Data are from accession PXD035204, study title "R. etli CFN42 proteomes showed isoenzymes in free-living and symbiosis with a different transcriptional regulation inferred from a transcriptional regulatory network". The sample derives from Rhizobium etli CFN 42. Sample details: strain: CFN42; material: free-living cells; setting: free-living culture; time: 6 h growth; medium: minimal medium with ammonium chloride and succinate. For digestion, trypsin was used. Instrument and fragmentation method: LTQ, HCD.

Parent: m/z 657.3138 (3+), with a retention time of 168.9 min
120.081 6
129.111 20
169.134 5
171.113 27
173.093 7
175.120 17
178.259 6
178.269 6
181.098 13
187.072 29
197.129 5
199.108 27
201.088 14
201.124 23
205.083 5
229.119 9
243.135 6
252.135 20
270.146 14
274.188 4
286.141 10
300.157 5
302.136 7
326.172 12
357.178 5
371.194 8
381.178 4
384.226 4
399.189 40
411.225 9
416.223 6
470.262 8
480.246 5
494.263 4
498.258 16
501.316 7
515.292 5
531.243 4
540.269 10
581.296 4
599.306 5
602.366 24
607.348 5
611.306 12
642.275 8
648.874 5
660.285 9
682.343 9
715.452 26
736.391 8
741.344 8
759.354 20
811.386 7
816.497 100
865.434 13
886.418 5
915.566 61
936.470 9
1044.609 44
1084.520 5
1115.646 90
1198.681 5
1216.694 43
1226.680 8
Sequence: DLGASSEVPVEPALEEAAEG
Confidence: fairly confident
Mods: none | Molecular formula: C83H132N20O35 | Intensity explained: 14% | From protein: Small ribosomal subunit protein uS2 (rpsB, Q2K8Y7) | Organism: Rhizobium etli | Residues whose order the peaks leave open: D1-L2, P9-E11, P12-A18, E19-G20
Annotation:
* 187.072 = y2-H2O
* 201.124 = a2
* 759.354 = b8
* 286.141 = b3
* 229.119 = b2
* 660.285 = b7
* 741.344 = b8-H2O
* 642.275 = b7-H2O
* 357.178 = b4
* 1084.520 = b11
* 205.083 = y2
* 886.418 = y9
* 531.243 = b6